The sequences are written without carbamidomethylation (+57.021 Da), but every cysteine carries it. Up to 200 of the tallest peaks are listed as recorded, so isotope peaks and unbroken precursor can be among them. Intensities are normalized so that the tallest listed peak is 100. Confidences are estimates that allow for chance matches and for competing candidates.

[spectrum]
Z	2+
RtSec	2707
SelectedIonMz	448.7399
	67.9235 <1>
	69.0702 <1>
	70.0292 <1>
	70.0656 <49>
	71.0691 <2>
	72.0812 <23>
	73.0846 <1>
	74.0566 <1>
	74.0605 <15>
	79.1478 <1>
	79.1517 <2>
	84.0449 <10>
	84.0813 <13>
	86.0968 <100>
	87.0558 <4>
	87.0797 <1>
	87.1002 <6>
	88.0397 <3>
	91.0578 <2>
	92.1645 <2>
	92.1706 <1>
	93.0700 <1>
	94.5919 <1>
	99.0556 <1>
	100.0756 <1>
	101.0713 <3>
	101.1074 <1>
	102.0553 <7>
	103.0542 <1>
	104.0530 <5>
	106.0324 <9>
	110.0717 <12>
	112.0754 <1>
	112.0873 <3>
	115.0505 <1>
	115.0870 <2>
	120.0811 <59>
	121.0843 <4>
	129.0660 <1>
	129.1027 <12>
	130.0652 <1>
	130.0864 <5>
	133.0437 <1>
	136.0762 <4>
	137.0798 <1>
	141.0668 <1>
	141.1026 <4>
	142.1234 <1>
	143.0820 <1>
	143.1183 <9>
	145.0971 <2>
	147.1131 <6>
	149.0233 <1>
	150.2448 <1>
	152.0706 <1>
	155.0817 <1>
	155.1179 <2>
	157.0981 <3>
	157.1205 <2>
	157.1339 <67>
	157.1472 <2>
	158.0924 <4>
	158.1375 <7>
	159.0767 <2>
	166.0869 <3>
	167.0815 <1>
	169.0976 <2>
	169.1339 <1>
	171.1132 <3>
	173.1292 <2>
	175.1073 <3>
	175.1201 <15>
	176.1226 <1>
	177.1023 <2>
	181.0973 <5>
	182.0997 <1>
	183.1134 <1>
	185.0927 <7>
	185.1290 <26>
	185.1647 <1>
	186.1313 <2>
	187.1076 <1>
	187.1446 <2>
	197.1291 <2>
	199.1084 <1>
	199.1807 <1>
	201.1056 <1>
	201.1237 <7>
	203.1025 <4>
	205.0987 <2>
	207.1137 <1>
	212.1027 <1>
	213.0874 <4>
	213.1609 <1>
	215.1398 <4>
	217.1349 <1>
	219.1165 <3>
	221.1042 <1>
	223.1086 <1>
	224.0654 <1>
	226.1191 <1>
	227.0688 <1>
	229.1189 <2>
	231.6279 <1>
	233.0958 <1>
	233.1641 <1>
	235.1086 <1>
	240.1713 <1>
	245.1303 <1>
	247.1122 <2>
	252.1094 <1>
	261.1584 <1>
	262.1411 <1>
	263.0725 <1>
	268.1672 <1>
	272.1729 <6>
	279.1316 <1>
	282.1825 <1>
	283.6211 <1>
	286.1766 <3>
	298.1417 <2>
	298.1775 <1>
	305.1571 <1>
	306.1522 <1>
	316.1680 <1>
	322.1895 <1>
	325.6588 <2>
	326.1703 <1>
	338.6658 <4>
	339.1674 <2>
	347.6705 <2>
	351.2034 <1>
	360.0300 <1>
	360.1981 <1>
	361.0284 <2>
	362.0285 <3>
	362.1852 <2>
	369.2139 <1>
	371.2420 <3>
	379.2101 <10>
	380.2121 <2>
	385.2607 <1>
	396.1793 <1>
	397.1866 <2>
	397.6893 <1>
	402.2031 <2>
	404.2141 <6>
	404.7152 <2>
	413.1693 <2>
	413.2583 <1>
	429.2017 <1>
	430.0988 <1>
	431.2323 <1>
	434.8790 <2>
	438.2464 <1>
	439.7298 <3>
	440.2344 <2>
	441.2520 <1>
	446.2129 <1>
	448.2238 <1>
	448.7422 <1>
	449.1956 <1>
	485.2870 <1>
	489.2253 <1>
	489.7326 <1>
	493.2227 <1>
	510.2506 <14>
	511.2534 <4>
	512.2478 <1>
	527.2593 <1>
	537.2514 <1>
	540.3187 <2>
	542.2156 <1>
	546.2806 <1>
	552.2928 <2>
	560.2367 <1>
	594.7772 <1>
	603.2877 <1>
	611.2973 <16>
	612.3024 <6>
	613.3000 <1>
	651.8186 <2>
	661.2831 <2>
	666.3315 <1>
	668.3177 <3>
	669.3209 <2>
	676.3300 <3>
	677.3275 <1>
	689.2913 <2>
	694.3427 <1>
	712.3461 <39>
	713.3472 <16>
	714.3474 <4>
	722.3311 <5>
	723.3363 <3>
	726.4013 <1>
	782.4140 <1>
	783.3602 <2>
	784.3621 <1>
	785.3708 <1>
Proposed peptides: {"ALTTMGFR": 0.99}
Molecular formula: C39H65N11O11S; Calculated monoisotopic mass: 895.4586 Da; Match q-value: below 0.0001; Protein: Sorcin (Sri, Q6P069); Organism: Mus musculus; Order not fixed by the main ion series: A1-L2
Peaks accounted for: 74.0605 [T immonium], 86.0968 [L/I immonium], 87.1002 [L/I immonium M+1], 104.0530 [M immonium], 112.0873 [R-NH3 immonium], 120.0811 [F immonium], 121.0843 [F immonium M+1], 157.1339 [a2], 158.0924 [y1-NH3], 158.1375 [a2 M+1], 175.1073 [internal TT-CO], 175.1201 [y1], 176.1226 [y1 M+1], 177.1023 [internal GF-CO], 185.0927 [internal TT-H2O], 185.1290 [b2], 186.1313 [b2 M+1], 187.1446 [internal LT-CO], 197.1291 [internal LT-H2O], 203.1025 [internal TT], 205.0987 [internal GF], 215.1398 [internal LT], 233.0958 [internal TM], 247.1122 [y4-NH3²⁺], 268.1672 [b3-H2O], 286.1766 [b3], 306.1522 [y5²⁺], 322.1895 [y2], 347.6705 [y6-H2O²⁺], 362.1852 [y3-NH3], 369.2139 [b4-H2O], 379.2101 [y3], 380.2121 [y3 M+1], 404.2141 [y7-H2O²⁺], 404.7152 [y7-H2O²⁺ M+1], 439.7298 [p-H2O²⁺], 440.2344 [p-H2O²⁺ M+1], 493.2227 [y4-NH3], 510.2506 [y4], 511.2534 [y4 M+1], 611.2973 [y5], 612.3024 [y5 M+1], 613.3000 [y5 M+2], 694.3427 [y6-H2O], 712.3461 [y6], 713.3472 [y6 M+1], 714.3474 [y6 M+2]

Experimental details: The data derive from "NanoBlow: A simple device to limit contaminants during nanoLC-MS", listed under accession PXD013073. Sampled organism(s): Mus musculus. Conditions of this sample: material: brain tryptic digest; dose: 100 ng peptide injected. Enzyme used for proteolysis: trypsin. MS/MS on Q Exactive, fragmentation by HCD.